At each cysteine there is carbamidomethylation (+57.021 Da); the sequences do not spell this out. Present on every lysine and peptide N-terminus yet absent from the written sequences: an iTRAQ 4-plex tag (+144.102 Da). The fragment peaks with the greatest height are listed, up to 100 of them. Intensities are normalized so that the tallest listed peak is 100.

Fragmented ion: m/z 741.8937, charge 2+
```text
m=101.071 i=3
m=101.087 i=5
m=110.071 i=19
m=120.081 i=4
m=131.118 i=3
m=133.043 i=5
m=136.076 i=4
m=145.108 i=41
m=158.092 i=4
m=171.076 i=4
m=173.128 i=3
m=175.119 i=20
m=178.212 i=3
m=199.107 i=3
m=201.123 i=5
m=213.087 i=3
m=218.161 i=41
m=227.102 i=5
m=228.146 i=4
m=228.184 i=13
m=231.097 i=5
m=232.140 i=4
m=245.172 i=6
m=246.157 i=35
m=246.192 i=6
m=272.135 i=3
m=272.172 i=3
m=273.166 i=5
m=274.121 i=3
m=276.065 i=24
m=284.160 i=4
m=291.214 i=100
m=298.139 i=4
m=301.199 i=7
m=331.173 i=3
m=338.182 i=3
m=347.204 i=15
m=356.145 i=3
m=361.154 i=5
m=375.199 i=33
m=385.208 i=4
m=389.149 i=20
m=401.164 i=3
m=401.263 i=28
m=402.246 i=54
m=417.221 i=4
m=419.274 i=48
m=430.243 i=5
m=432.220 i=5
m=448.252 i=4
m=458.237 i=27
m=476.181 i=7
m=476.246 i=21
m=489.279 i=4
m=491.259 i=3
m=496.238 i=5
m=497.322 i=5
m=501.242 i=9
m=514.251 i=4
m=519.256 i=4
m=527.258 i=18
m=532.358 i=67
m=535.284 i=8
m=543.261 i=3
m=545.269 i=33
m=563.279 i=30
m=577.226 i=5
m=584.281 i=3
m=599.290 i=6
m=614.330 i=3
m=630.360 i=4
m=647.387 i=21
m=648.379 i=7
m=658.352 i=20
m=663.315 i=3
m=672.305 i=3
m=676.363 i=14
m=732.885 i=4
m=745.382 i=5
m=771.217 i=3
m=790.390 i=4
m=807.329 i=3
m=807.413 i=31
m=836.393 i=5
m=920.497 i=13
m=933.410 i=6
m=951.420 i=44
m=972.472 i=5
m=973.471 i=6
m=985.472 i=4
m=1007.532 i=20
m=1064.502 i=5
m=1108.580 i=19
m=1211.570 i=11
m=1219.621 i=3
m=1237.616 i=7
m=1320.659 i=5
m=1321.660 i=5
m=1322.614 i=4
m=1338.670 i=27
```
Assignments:
291.214 → y1 +K
419.274 → y2 +Q
532.358 → y3 +I
647.387 → y4 +D
807.413 → y5 +C
920.497 → y6 +L
1007.532 → y7 +S
1108.580 → y8 +T
1237.616 → y9 +E
246.157 → b1 +T
375.199 → b2 +E
476.246 → b3 +T
563.279 → b4 +S
676.363 → b5 +L
836.393 → b6 +C
951.420 → b7 +D
1064.502 → b8 +I
401.263 → y2-H2O
402.246 → y2-NH3
630.360 → y4-NH3
790.390 → y5-NH3
1219.621 → y9-H2O
458.237 → b3-H2O
545.269 → b4-H2O
658.352 → b5-H2O
933.410 → b7-H2O
218.161 → a1
347.204 → a2
448.252 → a3
535.284 → a4
732.885 → prec-H2O^2
173.128 → internal SL-CO
201.123 → internal SL
213.087 → internal ET-H2O
231.097 → internal ET
274.121 → internal LC
276.065 → internal CD
361.154 → internal SLC
389.149 → internal LCD
476.181 → internal SLCD
101.071 → imm. Q
133.043 → imm. C(cam)
145.108 → intact tag
Potential peptides: {"TETSLCDIQK": "90%"}
Calculated mass: 1481.7639 Da
Precursor error: +6.0 ppm
Backbone bonds with an ion: 9 of 9
Protein: Cystatin-11 (Cst11, Q9D269)
Protein positions: 97-106
Protein's organism: Mus musculus
Neutral mass: 1481.773 Da
Order taken from the database: none

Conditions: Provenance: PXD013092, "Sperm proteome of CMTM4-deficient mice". The sample derives from Mus musculus. The sample: material: sperm; itraq mix: Cmtm4 knockout and wild type. Enzymatic digestion was performed using trypsin. Instrument | Q Exactive.